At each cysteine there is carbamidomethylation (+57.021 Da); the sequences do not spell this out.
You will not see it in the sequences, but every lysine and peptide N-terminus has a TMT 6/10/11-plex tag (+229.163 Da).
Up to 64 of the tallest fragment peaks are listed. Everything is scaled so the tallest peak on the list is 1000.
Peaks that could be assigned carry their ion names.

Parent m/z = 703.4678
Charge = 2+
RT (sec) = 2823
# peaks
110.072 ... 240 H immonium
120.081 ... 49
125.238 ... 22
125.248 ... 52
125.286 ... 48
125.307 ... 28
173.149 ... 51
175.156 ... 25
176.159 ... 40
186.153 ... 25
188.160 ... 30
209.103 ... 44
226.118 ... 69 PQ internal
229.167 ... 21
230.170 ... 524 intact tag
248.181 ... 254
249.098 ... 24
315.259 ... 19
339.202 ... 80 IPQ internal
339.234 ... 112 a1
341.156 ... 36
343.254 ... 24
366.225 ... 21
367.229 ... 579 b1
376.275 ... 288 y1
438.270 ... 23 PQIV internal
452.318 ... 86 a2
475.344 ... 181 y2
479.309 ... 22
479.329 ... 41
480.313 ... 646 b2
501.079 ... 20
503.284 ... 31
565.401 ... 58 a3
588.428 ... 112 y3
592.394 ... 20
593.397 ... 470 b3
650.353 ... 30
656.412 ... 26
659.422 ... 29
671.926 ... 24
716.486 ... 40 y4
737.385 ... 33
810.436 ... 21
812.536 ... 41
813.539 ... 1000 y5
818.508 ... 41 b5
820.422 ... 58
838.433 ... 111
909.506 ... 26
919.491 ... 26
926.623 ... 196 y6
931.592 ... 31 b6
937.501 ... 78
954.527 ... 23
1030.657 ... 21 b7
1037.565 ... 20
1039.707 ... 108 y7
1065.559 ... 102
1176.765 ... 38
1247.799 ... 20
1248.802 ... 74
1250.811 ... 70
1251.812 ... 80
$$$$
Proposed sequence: HIIPQIVK
Confidence: 99%
Elemental formula: C61[13C]8H118N14[15N]2O14 | Monoisotopic mass: 1404.9223 Da | Backbone bonds with an ion: 7 of 7 | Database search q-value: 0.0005 | Measured neutral mass: 1404.921 Da | Order taken from the database: none

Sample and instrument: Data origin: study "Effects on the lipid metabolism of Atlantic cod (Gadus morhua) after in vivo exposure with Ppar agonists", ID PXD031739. Sampled organism(s): Gadus morhua. Juvenile male Atlantic cod were injected with the Ppar agonists WY-14,643 or GW501516 at low and high dose, or with solvent control. Liver proteomics with TMT 10-plex labelling was used to study effects on lipid metabolism. Conditions of this sample: material: liver. Proteolytic enzyme: trypsin. Instrument = Q Exactive; fragmentation = HCD.